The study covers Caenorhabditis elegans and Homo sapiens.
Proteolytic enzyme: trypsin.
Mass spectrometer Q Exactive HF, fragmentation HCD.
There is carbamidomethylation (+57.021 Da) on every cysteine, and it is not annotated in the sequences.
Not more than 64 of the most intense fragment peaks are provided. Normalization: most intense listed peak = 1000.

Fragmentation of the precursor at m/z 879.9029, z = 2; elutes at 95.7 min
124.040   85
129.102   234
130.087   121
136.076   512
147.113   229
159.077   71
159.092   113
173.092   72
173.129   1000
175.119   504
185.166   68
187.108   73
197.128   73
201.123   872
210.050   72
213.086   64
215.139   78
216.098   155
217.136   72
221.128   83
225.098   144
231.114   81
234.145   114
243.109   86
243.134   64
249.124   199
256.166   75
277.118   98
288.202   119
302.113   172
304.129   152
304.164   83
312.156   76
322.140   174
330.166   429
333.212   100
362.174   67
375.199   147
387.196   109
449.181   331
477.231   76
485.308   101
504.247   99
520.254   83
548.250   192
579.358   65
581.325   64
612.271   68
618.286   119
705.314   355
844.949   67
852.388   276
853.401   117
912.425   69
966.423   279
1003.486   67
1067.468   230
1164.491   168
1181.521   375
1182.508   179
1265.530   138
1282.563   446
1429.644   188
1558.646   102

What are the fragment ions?
175.119 [y1], 304.164 [y2], 375.199 [y3], 504.247 [y4], 618.286 [y5], 705.314 [y6], 852.388 [y7], 966.423 [y8], 1067.468 [y9], 1181.521 [y10], 1282.563 [y11], 1429.644 [y12], 201.123 [b2], 330.166 [b3], 477.231 [b4], 1164.491 [y10-NH3], 1265.530 [y11-NH3], 312.156 [b3-H2O], 173.129 [a2], 215.139 [internal LE-CO], 216.098 [internal TN], 221.128 [internal FT-CO], 231.114 [internal FT-H2O], 243.134 [internal LE], 249.124 [internal FT], 277.118 [internal EF]

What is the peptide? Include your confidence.
  SLEFTNTNFSNEAER 0.99